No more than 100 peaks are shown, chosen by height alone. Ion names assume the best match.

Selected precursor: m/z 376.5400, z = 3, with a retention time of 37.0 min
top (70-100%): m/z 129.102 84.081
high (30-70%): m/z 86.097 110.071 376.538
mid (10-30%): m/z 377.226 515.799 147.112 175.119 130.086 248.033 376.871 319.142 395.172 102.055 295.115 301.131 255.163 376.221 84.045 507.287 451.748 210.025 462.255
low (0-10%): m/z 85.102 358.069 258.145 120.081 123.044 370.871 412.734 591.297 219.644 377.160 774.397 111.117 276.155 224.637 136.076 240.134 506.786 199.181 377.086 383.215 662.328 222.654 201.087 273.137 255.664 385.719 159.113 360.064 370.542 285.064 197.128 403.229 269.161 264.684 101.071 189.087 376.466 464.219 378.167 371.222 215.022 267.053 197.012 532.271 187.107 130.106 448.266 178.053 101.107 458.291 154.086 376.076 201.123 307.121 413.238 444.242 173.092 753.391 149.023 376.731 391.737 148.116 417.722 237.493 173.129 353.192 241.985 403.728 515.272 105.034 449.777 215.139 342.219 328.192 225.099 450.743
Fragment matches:
147.112 → y1
276.155 → y2
462.255 → y4
591.297 → y5
662.328 → y6
225.099 → b2
353.192 → b3
269.161 → b5++
753.391 → b7
129.102 → y1-H2O
130.086 → y1-NH3
258.145 → y2-H2O
444.242 → y4-H2O
448.266 → b4-H2O
224.637 → b4-H2O++
417.722 → b8-H2O++
376.538 → precursor+++
84.045 → imm. E-H2O
84.081 → imm. K-NH3
86.097 → imm. L/I
101.107 → imm. K
102.055 → imm. E
110.071 → imm. H
130.106 → y1-H2O 13C
148.116 → y1 13C
376.871 → precursor+++ 13C
Match: HSKLAESVEK
Reliability: near certain
Other possibilities: none
Mods: none
Calculated monoisotopic mass: 1126.5982 Da
Explained intensity: 48%
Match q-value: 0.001
Measured neutral mass: 1126.598 Da

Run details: Species in the dataset: Homo sapiens and Mus musculus. Proteolysis: trypsin. Measured on Q Exactive.